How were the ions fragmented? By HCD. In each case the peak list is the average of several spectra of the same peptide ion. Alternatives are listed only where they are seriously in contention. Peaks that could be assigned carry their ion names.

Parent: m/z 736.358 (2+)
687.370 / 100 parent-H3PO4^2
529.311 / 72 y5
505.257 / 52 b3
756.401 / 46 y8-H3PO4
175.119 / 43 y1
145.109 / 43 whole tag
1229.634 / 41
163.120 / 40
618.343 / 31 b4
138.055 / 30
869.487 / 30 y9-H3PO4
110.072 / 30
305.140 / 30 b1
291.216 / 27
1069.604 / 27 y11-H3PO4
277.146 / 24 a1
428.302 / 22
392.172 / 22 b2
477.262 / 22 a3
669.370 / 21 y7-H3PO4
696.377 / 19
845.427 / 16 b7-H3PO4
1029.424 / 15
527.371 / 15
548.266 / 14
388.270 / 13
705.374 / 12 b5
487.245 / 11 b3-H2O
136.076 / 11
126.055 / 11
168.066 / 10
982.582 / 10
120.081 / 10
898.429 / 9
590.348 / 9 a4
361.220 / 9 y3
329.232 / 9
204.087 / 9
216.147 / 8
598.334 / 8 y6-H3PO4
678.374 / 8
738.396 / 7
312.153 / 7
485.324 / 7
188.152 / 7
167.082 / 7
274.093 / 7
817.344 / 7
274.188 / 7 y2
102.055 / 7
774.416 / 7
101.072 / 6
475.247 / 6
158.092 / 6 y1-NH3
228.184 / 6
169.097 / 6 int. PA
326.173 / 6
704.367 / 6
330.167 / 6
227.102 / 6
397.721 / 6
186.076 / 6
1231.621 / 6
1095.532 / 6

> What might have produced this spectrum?
(itraq4)-C(cam)SLLSAS(ph)PASVR
Est. probability: 99%

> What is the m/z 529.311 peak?
The peak at m/z 529.311 belongs to y5, i.e. the last 5 residues (PASVR), charge 1+.